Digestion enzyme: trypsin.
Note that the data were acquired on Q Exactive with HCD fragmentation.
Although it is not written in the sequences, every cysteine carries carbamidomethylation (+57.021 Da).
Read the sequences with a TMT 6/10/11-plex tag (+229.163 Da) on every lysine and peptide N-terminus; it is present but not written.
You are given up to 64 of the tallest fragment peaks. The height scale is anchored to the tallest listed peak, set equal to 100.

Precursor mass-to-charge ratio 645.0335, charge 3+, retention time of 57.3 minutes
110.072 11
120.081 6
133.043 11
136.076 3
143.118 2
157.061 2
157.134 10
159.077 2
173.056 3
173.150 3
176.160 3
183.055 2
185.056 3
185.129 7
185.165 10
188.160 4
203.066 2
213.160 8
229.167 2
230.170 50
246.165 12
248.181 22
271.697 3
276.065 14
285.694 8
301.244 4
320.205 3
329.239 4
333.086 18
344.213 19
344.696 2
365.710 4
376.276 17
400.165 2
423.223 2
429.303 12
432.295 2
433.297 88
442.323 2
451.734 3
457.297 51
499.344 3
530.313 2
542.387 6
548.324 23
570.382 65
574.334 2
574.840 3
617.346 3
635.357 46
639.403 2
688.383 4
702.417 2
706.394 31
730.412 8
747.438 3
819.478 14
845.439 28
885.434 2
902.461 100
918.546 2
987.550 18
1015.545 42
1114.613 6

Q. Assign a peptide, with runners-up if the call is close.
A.
1. NLICN[+0.9840]GLVLASDGK (prob. 0.99)

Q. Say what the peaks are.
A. y1 (376.276), y2 (433.297), y3 (548.324), y4 (635.357), y5 (706.394), y6 (819.478), y7 (918.546), b1 (344.213), b2 (457.297), b3 (570.382), b4 (730.412), b5 (845.439), b6 (902.461), b7 (1015.545), b8 (1114.613), y3-18 (530.313), y4-18 (617.346), y5-18 (688.383), y5-18(2+) (344.696), b6-17 (885.434), a2 (429.303), a3 (542.387), a4 (702.417), a7 (987.550), int LA-28 (157.134), int AS (159.077), int N[+0.9840]G (173.056), int SD-18 (185.056), int LA (185.129), int LV-28 (185.165), int SD (203.066), int LV (213.160), int CN[+0.9840] (276.065), int CN[+0.9840]G (333.086), Imm-C(cam) (133.043), cleaved tag (230.170)

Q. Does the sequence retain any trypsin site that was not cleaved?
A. None present.

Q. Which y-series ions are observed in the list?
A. y1, y2, y3, y4, y5, y6 and y7.

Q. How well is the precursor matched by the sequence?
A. The deviation from the calculated m/z of 645.0325 is +1.6 ppm.